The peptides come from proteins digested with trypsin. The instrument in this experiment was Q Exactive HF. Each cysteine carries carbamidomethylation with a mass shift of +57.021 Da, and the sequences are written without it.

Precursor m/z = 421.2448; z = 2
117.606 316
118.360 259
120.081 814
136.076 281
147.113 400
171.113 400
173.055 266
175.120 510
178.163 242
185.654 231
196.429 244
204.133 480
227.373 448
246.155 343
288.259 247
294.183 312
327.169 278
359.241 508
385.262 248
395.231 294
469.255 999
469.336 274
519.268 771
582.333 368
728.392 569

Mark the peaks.
y1 at 147.11; y2 at 294.18; y3 at 395.23; y6 at 728.39; b2 at 171.11; Imm-F at 120.08; Imm-Y at 136.08

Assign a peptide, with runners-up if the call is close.
LGLYTFK (prob. 0.98)

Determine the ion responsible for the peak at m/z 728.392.
The peak at m/z 728.392 belongs to y6, i.e. the last 6 residues (GLYTFK), charge 1+.

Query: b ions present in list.
b2.

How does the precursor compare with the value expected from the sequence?
Against the calculated m/z of 421.2445, the error is +0.6 ppm.